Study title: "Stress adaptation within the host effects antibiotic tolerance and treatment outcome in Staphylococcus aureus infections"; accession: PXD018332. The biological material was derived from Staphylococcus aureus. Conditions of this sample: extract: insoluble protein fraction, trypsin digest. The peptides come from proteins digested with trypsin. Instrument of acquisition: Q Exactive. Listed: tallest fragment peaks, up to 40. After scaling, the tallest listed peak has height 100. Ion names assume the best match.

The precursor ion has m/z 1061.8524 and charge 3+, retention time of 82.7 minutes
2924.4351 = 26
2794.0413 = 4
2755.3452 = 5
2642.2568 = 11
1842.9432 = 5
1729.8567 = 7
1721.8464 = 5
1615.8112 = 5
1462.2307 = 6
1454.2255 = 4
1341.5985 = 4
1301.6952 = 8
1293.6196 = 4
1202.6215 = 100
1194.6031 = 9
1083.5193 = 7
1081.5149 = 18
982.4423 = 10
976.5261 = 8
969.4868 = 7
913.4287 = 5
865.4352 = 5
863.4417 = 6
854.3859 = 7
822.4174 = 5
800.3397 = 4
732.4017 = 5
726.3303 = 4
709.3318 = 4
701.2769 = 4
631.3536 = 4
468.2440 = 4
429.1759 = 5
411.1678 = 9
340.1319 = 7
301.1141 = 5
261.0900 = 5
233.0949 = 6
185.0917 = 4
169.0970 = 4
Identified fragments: int(PA) at 169.10 | a2 at 233.09 | b2 at 261.09 | int(NGE) at 301.11 | b3-18 at 340.13 | b4-18 at 411.17 | b4 at 429.18 | int(PALGE) at 468.24 | y5 at 631.35 | int(PELMTH) at 709.33 | y6 at 732.40 | y7 at 863.44 | y15^2 at 865.44 | y8 at 976.53 | y10 at 1202.62 | y11 at 1301.70 | b12 at 1341.60 | y26^2 at 1462.23 | y14 at 1615.81 | y15 at 1729.86 | y16 at 1842.94 | y23 at 2642.26 | y24 at 2755.35
Potential peptides:
1. EMPALGEEEQQVINGEQVPELMTHLFSK [fairly confident]
Chemical formula: C138H219N35O47S2; Calculated monoisotopic mass: 3182.5264 Da; Mass error: +2.8 ppm; Bonds covered: 12 of 27; Order taken from the database: E1-M2, P3-A4, G6-V12, G15-Q17, P19-E20, H24-K28